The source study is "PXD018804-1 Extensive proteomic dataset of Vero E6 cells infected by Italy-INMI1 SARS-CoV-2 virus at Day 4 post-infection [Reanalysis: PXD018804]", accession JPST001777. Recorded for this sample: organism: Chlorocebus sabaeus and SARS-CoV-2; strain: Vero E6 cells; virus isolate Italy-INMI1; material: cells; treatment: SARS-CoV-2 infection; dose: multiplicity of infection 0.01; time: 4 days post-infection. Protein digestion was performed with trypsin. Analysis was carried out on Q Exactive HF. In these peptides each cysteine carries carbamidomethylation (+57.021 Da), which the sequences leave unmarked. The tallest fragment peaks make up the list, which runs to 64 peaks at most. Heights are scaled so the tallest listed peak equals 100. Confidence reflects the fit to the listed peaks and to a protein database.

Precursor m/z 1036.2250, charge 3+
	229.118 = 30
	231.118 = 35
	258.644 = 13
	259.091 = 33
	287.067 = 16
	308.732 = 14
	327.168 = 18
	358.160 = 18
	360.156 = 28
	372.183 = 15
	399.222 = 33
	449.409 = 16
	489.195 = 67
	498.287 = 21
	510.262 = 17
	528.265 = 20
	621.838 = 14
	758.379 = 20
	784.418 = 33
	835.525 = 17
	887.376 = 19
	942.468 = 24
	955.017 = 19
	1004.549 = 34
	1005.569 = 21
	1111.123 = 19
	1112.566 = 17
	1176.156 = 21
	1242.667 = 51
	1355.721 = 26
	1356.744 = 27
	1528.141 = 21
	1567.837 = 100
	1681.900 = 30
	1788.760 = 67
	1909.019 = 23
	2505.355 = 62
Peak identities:
- internal VE, 229.118
- b(2), 231.118
- internal EE, 259.091
- internal VEE, 358.160
- b(3), 360.156
- internal EIGV, 399.222
- b(4), 489.195
- y(11)^2, 621.838
- b(7), 758.379
- y(14)^2, 784.418
- y(17)^2, 955.017
- y(18)^2, 1004.549
- y(11), 1242.667
- y(14), 1567.837
- y(17), 1909.019
- y(23), 2505.355
Candidate sequences: {"MVEEIGVELVVLDLPDLPEDKLAQSVQK": 0.90}
Monoisotopic mass: 3105.6519 Da
Intensity explained: 57%
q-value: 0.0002